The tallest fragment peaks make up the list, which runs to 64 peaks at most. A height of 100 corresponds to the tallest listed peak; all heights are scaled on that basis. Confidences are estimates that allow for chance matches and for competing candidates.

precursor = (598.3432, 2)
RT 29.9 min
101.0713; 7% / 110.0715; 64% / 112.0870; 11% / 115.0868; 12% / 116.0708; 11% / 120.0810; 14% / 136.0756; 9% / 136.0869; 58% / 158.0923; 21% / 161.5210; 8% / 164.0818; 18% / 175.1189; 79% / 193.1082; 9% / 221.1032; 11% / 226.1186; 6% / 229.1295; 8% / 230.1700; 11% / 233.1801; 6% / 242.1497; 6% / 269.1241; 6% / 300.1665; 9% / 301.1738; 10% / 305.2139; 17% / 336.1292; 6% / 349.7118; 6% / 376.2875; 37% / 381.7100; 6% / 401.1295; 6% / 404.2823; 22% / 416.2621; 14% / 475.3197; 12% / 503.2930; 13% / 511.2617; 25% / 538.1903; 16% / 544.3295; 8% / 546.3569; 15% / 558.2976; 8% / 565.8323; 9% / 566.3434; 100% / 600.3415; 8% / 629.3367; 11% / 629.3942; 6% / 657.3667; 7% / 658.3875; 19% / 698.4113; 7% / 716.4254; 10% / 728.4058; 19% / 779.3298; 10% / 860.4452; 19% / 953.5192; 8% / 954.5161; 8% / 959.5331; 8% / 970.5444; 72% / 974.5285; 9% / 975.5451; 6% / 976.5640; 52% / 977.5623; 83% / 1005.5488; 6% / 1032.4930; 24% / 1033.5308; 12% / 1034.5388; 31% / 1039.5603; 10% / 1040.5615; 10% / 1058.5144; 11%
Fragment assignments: 175.1189 y1 | 416.2621 y4 | 503.2930 y5 | 404.2823 b1 | 475.3197 b2 | 546.3569 b3 | 158.0923 y1-17 | 229.1295 y2-17 | 300.1665 y3-17 | 657.3667 y7-64 | 728.4058 y8-64 | 629.3942 b4-64 | 716.4254 b5-64 | 376.2875 a1 | 566.3434 parent-64^2 | 112.0870 imm(R-17) | 305.2139 cleaved tag
Assignment: (tmtpro)-VAAM(ox)SVAAR
Match probability: 0.99
Modified residues: a TMTpro tag on the N-terminus and oxidation on M4
Precursor mass error: +0.3 ppm
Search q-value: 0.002
Protein: Pre-mRNA-splicing factor ATP-dependent RNA helicase DHX16 (DHX16, O60231)
Protein's organism: Homo sapiens
Measured neutral mass: 1194.672 Da

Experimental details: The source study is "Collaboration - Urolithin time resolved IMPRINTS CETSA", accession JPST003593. Organism(s): Homo sapiens. Experimental condition: strain: HEK293; material: cells; fraction: 8. Peptides were produced with trypsin as the protease. Setup: Q Exactive, HCD.